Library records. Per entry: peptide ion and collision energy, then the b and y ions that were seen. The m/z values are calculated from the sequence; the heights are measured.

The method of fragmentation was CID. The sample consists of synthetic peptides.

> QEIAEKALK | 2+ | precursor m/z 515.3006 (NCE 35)
147.113 : 105 y1
230.168 : 53 y4^2+
258.108 : 315 b2
260.197 : 210 y2
331.234 : 158 y3
371.193 : 263 b3
385.706 : 158 b7^2+
386.750 : 421 y7^2+
442.230 : 368 b4
451.271 : 579 y8^2+
459.329 : 999 y4
571.272 : 158 b5
588.372 : 263 y5
659.409 : 315 y6
699.367 : 210 b6
770.404 : 210 b7
772.493 : 841 y7
883.488 : 473 b8
901.535 : 473 y8

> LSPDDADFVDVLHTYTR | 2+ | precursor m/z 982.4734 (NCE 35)
439.230 : 30 y3
528.230 : 20 b5
540.278 : 60 y4
677.337 : 100 y5
683.344 : 10 y11^2+
712.838 : 10 b13^2+
714.294 : 20 b7
718.862 : 50 y12^2+
776.376 : 100 y13^2+
790.421 : 100 y6
833.889 : 40 y14^2+
844.894 : 40 b15^2+
861.362 : 20 b8
882.415 : 579 y15^2+
889.489 : 80 y7
895.418 : 30 b16^2+
925.931 : 40 y16^2+
960.431 : 999 b9
1004.516 : 120 y8
1075.458 : 40 b10
1103.584 : 80 y9
1174.526 : 30 b11
1250.653 : 100 y10
1287.610 : 30 b12
1365.680 : 70 y11
1424.669 : 50 b13
1436.717 : 40 y12
1525.717 : 20 b14
1688.780 : 10 b15
1763.823 : 20 y15
1789.828 : 30 b16

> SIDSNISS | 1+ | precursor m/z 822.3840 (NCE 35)
316.150 : 20 b3
403.182 : 20 b4
420.209 : 10 y4
507.241 : 30 y5
517.225 : 130 b5
622.268 : 40 y6
630.309 : 999 b6
717.341 : 290 b7

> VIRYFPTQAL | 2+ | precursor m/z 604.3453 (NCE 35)
203.139 : 60 y2
331.198 : 30 y3
369.261 : 60 b3
432.245 : 20 y4
503.279 : 280 b8^2+
529.298 : 639 y5
532.324 : 50 b4
538.798 : 999 b9^2+
554.811 : 180 y9^2+
676.366 : 40 y6
679.393 : 629 b5
776.445 : 30 b6
839.430 : 70 y7
877.493 : 100 b7
995.531 : 50 y8
1005.552 : 240 b8
1076.589 : 50 b9

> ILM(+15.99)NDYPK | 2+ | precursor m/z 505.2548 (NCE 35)
227.175 : 220 b2
244.166 : 190 y2
374.211 : 70 b3
392.171 : 210 y6^2+
407.229 : 170 y3
448.713 : 400 y7^2+
488.254 : 100 b4
522.256 : 20 y4
603.281 : 130 b5
636.299 : 220 y5
766.344 : 120 b6
783.334 : 999 y6
863.397 : 20 b7
896.418 : 150 y7

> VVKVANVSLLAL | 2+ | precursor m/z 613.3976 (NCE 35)
199.144 : 50 b2
203.139 : 100 y2
316.223 : 80 y3
327.239 : 60 b3
355.732 : 20 b7^2+
399.248 : 10 b8^2+
426.307 : 70 b4
429.307 : 40 y4
455.790 : 60 b9^2+
497.345 : 180 b5
512.332 : 639 b10^2+
514.329 : 50 y10^2+
516.339 : 430 y5
547.850 : 999 b11^2+
563.863 : 60 y11^2+
710.456 : 679 b7
729.451 : 160 y7
797.488 : 100 b8
800.488 : 60 y8
899.556 : 130 y9
910.572 : 240 b9
1023.656 : 440 b10
1027.651 : 100 y10
1094.693 : 60 b11

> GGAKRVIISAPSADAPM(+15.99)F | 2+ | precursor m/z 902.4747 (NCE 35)
313.122 : 50 y2
410.174 : 619 y3
441.780 : 30 b9^2+
470.283 : 30 b5
481.212 : 270 y4
569.352 : 40 b6
596.238 : 20 y5
662.373 : 70 b14^2+
667.276 : 20 y6
682.436 : 210 b7
697.891 : 50 b15^2+
746.418 : 50 b16^2+
754.308 : 10 y7
795.520 : 559 b8
809.935 : 30 y15^2+
819.935 : 150 b17^2+
845.453 : 20 y16^2+
851.360 : 699 y8
882.552 : 100 b9
922.398 : 100 y9
953.589 : 899 b10
1009.430 : 190 y10
1050.642 : 30 b11
1122.514 : 110 y11
1137.674 : 60 b12
1208.711 : 170 b13
1235.598 : 20 y12
1323.738 : 739 b14
1394.775 : 999 b15
1490.767 : 30 y14

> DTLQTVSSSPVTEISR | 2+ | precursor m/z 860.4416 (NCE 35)
262.151 : 20 y2
375.235 : 40 y3
458.225 : 30 b4
504.278 : 40 y4
531.775 : 50 y10^2+
559.272 : 50 b5
605.325 : 90 y5
658.341 : 160 b6
695.862 : 50 y13^2+
745.373 : 110 b7
752.404 : 40 y14^2+
801.446 : 410 y7
802.928 : 110 y15^2+
832.405 : 70 b8
888.479 : 350 y8
919.437 : 60 b9
975.511 : 260 y9
1062.543 : 999 y10
1115.558 : 30 b11
1161.611 : 130 y11
1262.659 : 120 y12
1345.648 : 20 b13
1390.717 : 10 y13
1458.732 : 30 b14

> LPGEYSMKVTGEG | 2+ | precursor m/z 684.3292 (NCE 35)
262.103 : 10 y3
268.166 : 10 b3
363.151 : 50 y4
397.208 : 80 b4
462.219 : 20 y5
486.229 : 20 y9^2+
553.781 : 60 b10^2+
560.271 : 50 b5
579.261 : 20 y11^2+
582.292 : 30 b11^2+
590.314 : 120 y6
627.787 : 999 y12^2+
646.813 : 150 b12^2+
647.304 : 110 b6
721.355 : 60 y7
778.344 : 60 b7
808.387 : 170 y8
906.439 : 60 b8
971.450 : 200 y9
1005.507 : 130 b9
1100.493 : 20 y10
1106.555 : 70 b10
1157.514 : 160 y11
1163.577 : 20 b11
1254.567 : 20 y12

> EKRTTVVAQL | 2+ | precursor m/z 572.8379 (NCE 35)
260.160 : 120 y2
331.198 : 120 y3
407.743 : 50 b7^2+
414.246 : 60 b3
430.266 : 80 y4
443.261 : 110 b8^2+
444.269 : 30 y8^2+
507.291 : 999 b9^2+
508.317 : 200 y9^2+
515.294 : 30 b4
529.334 : 20 y5
616.341 : 20 b5
715.410 : 260 b6
814.478 : 569 b7
885.515 : 450 b8
887.531 : 50 y8

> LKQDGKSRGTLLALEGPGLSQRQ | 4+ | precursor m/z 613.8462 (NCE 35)
259.638 : 10 y4^2+
303.178 : 30 y2
316.180 : 10 y5^2+
370.245 : 10 b3
393.217 : 260 y7^2+
421.728 : 220 y8^2+
431.236 : 90 y3
457.264 : 20 b8^2+
485.272 : 30 b4
486.249 : 60 y9^2+
494.631 : 70 b14^3+
518.268 : 360 y4
537.646 : 260 b15^3+
542.293 : 20 b5
556.653 : 619 b16^3+
565.988 : 40 y16^3+
578.309 : 70 y11^2+
589.004 : 90 b17^3+
592.841 : 30 b11^2+
594.999 : 50 y17^3+
631.352 : 70 y5
637.697 : 20 y18^3+
645.706 : 999 b19^3+
649.383 : 30 b12^2+
670.388 : 10 b6
674.716 : 400 b20^3+
684.902 : 70 b13^2+
688.374 : 50 y6
691.394 : 20 y13^2+
695.047 : 30 y20^3+
717.402 : 140 b21^3+
737.733 : 30 y21^3+
741.917 : 150 y14^2+
757.420 : 10 b7
769.436 : 290 b22^3+
770.428 : 90 y15^2+
785.426 : 110 y7
805.965 : 470 b15^2+
834.476 : 629 b16^2+
842.448 : 60 y8
848.479 : 160 y16^2+
911.513 : 180 b18^2+
968.055 : 40 b19^2+

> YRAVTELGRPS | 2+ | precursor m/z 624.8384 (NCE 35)
203.103 : 310 y2
320.172 : 50 b2
329.680 : 50 y6^2+
359.204 : 120 y3
391.209 : 120 b3
416.225 : 340 y4
417.229 : 100 b7^2+
445.740 : 40 b8^2+
465.256 : 30 y9^2+
490.277 : 150 b4
523.791 : 609 b9^2+
529.309 : 200 y5
543.307 : 60 y10^2+
572.317 : 819 b10^2+
591.325 : 70 b5
658.352 : 150 y6
720.367 : 110 b6
759.400 : 500 y7
833.452 : 240 b7
858.468 : 160 y8
890.473 : 120 b8
929.505 : 120 y9
1046.574 : 999 b9